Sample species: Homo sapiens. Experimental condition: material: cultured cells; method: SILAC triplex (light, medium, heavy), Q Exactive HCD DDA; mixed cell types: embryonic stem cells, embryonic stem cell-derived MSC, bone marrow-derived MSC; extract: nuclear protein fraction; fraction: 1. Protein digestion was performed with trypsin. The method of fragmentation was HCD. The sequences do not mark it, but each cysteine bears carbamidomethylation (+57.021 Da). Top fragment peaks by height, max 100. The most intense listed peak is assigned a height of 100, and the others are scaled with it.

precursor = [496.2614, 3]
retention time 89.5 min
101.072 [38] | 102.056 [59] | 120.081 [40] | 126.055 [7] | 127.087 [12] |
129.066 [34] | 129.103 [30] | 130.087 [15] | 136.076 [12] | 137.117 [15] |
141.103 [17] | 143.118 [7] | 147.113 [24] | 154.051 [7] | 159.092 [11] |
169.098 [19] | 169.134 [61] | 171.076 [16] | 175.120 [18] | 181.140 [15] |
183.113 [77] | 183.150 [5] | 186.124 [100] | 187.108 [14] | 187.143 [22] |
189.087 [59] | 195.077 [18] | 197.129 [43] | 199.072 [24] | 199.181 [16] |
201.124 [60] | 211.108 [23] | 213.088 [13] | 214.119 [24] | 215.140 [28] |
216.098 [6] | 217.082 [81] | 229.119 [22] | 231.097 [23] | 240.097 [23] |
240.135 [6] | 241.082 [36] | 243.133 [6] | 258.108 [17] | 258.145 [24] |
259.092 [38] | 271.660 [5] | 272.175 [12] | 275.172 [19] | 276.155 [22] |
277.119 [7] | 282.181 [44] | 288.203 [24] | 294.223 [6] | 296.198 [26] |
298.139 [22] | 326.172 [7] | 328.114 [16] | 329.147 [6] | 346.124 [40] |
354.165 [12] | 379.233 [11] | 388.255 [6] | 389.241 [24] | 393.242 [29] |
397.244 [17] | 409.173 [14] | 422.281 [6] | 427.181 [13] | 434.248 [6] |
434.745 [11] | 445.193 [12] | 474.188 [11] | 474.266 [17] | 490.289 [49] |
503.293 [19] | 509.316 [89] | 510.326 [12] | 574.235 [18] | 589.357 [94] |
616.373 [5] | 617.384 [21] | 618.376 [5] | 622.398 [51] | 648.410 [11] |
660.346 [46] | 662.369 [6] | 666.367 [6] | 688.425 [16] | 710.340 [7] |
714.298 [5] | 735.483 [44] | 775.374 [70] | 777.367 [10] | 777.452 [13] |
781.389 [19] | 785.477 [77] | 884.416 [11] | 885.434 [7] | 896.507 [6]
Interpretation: EVSEEQPVVTLEK 99%
Explained intensity: 33%
Backbone bonds with an ion: 10 of 12
From protein: Nuclear autoantigenic sperm protein (NASP, P49321)
Organism: Homo sapiens
Order taken from the database: E1-V2, S3-E4
Identified fragments: 147.113: y1, 276.155: y2, 389.241: y3, 490.289: y4, 589.357: y5, 688.425: y6, 785.477: y7, 393.242: y7^2, 229.119: b2, 445.193: b4, 574.235: b5, 129.103: y1-H2O, 130.087: y1-NH3, 258.145: y2-H2O, 896.507: y8-NH3, 211.108: b2-H2O, 298.139: b3-H2O, 427.181: b4-H2O, 102.056: a1, 201.124: a2, 296.198: int(PVV), 328.114: int(SEE-H2O), 346.124: int(SEE), 397.244: int(PVVT), 510.326: int(PVVTL), 101.072: imm Q